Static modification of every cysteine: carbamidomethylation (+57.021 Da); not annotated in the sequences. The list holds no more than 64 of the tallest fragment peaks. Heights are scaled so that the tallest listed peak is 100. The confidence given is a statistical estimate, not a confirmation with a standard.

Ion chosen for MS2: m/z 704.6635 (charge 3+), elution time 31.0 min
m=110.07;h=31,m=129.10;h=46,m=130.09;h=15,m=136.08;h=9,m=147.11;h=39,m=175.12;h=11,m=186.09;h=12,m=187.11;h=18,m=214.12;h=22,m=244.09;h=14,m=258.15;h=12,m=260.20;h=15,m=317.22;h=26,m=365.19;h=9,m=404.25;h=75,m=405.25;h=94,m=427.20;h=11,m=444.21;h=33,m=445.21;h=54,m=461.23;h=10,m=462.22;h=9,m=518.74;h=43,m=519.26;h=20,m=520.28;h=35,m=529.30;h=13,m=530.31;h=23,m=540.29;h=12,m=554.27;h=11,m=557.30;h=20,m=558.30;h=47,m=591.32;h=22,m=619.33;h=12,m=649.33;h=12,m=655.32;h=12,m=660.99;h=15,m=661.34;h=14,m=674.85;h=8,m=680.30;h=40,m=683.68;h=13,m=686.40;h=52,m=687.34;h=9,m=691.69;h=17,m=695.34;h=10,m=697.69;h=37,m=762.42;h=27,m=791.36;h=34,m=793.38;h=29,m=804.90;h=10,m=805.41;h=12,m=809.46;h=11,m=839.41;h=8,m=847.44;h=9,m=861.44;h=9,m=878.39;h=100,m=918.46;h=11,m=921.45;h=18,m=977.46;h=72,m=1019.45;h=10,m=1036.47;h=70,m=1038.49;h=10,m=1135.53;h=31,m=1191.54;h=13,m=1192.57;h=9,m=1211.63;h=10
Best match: VHQGEELQDVVSSNQEDAK 99%
Calculated mass: 2110.9767 Da; Precursor error: -3.8 ppm; Matched intensity: 42%; Bonds covered: 10 of 18; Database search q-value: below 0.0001; Protein's organism: Mus musculus
Peak annotations:
m=110.07;h=31 <H immonium>,m=129.10;h=46 <y1-H2O>,m=130.09;h=15 <y1-NH3>,m=136.08;h=9 <?>,m=147.11;h=39 <y1>,m=175.12;h=11 <?>,m=186.09;h=12 <?>,m=187.11;h=18 <?>,m=214.12;h=22 <?>,m=244.09;h=14 <?>,m=258.15;h=12 <?>,m=260.20;h=15 <?>,m=317.22;h=26 <?>,m=365.19;h=9 <b3>,m=404.25;h=75 <?>,m=405.25;h=94 <?>,m=427.20;h=11 <?>,m=444.21;h=33 <y4-H2O>,m=445.21;h=54 <?>,m=461.23;h=10 <b8²⁺>,m=462.22;h=9 <y4>,m=518.74;h=43 <b9²⁺>,m=519.26;h=20 <?>,m=520.28;h=35 <?>,m=529.30;h=13 <?>,m=530.31;h=23 <?>,m=540.29;h=12 <?>,m=554.27;h=11 <?>,m=557.30;h=20 <?>,m=558.30;h=47 <?>,m=591.32;h=22 <?>,m=619.33;h=12 <?>,m=649.33;h=12 <?>,m=655.32;h=12 <?>,m=660.99;h=15 <?>,m=661.34;h=14 <?>,m=674.85;h=8 <?>,m=680.30;h=40 <b6>,m=683.68;h=13 <?>,m=686.40;h=52 <?>,m=687.34;h=9 <?>,m=691.69;h=17 <?>,m=695.34;h=10 <?>,m=697.69;h=37 <?>,m=762.42;h=27 <?>,m=791.36;h=34 <y7>,m=793.38;h=29 <b7>,m=804.90;h=10 <?>,m=805.41;h=12 <?>,m=809.46;h=11 <?>,m=839.41;h=8 <?>,m=847.44;h=9 <?>,m=861.44;h=9 <?>,m=878.39;h=100 <y8>,m=918.46;h=11 <?>,m=921.45;h=18 <b8>,m=977.46;h=72 <y9>,m=1019.45;h=10 <b9-NH3>,m=1036.47;h=70 <b9>,m=1038.49;h=10 <?>,m=1135.53;h=31 <b10>,m=1191.54;h=13 <y11>,m=1192.57;h=9 <?>,m=1211.63;h=10 <?>

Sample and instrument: The study's record names Homo sapiens and Mus musculus. Digestion enzyme: trypsin. Ions fragmented via HCD.